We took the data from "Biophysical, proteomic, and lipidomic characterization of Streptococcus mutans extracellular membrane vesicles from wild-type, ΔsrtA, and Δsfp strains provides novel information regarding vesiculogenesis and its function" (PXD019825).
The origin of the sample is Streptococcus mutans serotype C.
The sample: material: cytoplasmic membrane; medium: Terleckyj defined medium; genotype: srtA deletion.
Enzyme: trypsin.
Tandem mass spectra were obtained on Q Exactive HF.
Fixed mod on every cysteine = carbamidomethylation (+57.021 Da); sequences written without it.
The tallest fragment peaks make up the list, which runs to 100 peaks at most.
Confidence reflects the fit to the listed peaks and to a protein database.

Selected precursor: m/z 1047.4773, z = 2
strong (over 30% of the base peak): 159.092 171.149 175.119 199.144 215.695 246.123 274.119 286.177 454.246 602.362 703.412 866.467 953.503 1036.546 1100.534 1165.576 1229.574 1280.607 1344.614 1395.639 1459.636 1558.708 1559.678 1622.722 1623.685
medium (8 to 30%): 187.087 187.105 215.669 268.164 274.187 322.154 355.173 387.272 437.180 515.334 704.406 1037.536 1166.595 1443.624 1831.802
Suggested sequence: VVSWYDN[Deamidated]EM[Oxidation]SYTSQLVR
Confidence: almost certain, 99%
Mods: deamidation on N7 and oxidation on M9
Theoretical neutral mass: 2092.9412 Da
Error: -0.5 ppm
Bonds covered: 15 of 16
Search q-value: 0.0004
Taxon: Streptococcus mutans
Precursor neutral mass: 2092.940 Da
Residues the ladder does not order: none
Explained peaks: {"Imm-W": 159.09, "a2": 171.15, "y1": 175.12, "b2": 199.14, "internal SW-CO": 246.12, "b3-H2O": 268.16, "internal SW": 274.12, "y2": 274.19, "b3": 286.18, "y3": 387.27, "internal SWY": 437.18, "b4-H2O": 454.25, "y4": 515.33, "y5": 602.36, "y6": 703.41, "y7": 866.47, "y8": 953.50, "y9-CH4SO": 1036.55, "y9": 1100.53, "y10": 1229.57, "y11-CH4SO": 1280.61, "y11": 1344.61, "y12-CH4SO": 1395.64, "y12": 1459.64, "y13-CH4SO": 1558.71, "y13": 1622.72, "y15-CH4SO": 1831.80}